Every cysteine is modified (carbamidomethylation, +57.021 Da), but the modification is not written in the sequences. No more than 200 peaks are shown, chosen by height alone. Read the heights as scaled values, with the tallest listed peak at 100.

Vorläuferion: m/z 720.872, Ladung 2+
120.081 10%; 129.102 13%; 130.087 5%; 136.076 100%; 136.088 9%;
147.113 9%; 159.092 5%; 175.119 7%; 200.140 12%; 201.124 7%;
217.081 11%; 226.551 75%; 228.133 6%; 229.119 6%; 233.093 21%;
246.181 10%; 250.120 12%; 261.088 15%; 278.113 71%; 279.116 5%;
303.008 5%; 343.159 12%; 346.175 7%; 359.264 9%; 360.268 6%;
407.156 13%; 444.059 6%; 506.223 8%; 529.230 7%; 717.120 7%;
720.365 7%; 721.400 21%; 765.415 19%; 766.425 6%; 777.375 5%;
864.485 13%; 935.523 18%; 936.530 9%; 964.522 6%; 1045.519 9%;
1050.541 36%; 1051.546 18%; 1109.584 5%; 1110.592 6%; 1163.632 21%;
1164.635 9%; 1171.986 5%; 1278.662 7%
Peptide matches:
* YNIDAVNEYIVK (almost certain)
Elemental formula: C66H101N15O21
Intensity explained: 64%
Cleavages seen: 8 of 11
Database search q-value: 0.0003
What each peak is:
147.113,y(1)
246.181,y(2)
359.264,y(3)
765.415,y(6)
864.485,y(7)
935.523,y(8)
1050.541,y(9)
1163.632,y(10)
278.113,b(2)
506.223,b(4)
129.102,y(1)-H2O
130.087,y(1)-NH3
261.088,b(2)-NH3
250.120,a(2)
200.140,int(NI-CO)
201.124,int(ID-CO)
228.133,int(NI)
229.119,int(ID)
343.159,int(NID)
407.156,int(NEY)
136.076,imm. Y
279.116,b(2) iso1
936.530,y(8) iso1
1051.546,y(9) iso1
1164.635,y(10) iso1

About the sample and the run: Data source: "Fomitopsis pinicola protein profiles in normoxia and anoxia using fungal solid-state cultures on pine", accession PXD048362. Sampled organism(s): Fomitopsis pinicola. Digestion protease: trypsin. The peptides were measured on Orbitrap Exploris 480.